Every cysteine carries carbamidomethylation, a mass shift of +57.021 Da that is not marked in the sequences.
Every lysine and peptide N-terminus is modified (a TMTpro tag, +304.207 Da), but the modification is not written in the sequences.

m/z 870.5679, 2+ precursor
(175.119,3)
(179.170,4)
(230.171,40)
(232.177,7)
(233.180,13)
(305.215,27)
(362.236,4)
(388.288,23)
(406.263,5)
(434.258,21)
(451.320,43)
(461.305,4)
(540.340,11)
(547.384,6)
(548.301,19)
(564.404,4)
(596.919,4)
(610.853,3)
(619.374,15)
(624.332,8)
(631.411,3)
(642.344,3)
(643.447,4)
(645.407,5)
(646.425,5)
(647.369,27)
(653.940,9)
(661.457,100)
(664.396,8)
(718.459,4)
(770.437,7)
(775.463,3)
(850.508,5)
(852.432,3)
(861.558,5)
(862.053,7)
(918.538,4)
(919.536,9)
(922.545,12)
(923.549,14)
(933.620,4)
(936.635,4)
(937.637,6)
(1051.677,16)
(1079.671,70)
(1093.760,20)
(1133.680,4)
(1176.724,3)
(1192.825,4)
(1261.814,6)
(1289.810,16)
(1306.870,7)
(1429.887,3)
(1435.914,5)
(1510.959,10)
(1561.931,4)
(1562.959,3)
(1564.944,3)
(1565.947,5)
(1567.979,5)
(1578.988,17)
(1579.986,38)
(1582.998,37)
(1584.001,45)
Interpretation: ENVKPIK
Estimated confidence: firm
Other possibilities: none
Elemental formula: C61[13C]21H141N13[15N]6O20
Calculated mass: 1739.1127 Da
Matched intensity: 55%
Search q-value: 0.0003
From protein: Remodeling and spacing factor 1 (RSF1, Q96T23)
Protein's organism: Homo sapiens
Order not shown by the fragments: none
Assignments:
y3+ 661.457
b4+ 1079.671
y1+ 451.320
b3+ 647.369
intact tag 305.215
b1+ 434.258
y4+ 1093.760
b2+ 548.301
b6+ 1289.810
a4+ 1051.677
a3+ 619.374
b4++ 540.340
y6++ 653.940
y6+ 1306.870
prec-NH3++ 862.053
y4++ 547.384
a6+ 1261.814
int(NVK) 646.425
a1+ 406.263
b6++ 645.407
prec-H2O++ 861.558
y5++ 596.919
y2+ 564.404
y3-H2O+ 643.447
y5+ 1192.825
b5+ 1176.724

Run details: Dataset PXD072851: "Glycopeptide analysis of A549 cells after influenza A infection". Cleaved with trypsin. Precursor fragmentation: HCD.